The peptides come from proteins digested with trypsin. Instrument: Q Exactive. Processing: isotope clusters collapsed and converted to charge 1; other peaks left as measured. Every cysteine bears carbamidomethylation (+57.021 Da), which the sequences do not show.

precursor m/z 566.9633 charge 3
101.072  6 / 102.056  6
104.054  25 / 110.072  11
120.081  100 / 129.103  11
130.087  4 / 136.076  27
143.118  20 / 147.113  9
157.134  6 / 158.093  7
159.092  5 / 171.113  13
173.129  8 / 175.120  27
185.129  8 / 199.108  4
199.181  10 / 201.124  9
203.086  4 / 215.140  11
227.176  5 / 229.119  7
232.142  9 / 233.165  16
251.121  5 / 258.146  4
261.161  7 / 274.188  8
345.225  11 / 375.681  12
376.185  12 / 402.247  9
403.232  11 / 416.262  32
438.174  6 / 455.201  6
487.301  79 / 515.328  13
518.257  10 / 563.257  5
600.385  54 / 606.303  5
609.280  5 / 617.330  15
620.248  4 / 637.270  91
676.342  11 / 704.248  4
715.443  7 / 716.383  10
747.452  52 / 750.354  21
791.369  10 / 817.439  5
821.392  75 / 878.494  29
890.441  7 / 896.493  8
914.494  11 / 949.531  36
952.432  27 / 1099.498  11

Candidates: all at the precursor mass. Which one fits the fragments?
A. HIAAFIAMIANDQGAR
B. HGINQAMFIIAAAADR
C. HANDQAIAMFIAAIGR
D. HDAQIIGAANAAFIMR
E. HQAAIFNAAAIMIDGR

HANDQAIAMFIAAIGR, labeled C.

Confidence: secure, 99%
Assigned peaks: y1 175.120, y2 232.142, y3 345.225, y4 416.262, y5 487.301, y6 600.385, y7 747.452, y8 878.494, y9 949.531, b4 438.174, b6 637.270, b7 750.354, b7++ 375.681, b8 821.392, b9 952.432, b10 1099.498, y1-NH3 158.093, b6-NH3 620.248, a6 609.280, internal IG-CO 143.118, internal AI-CO 157.134, internal IG 171.113, internal AI 185.129, internal AM 203.086, internal FI-CO 233.165, internal FI 261.161, internal FIAA 403.232, imm(Q) 101.072, imm(M) 104.054, imm(H) 110.072, imm(F) 120.081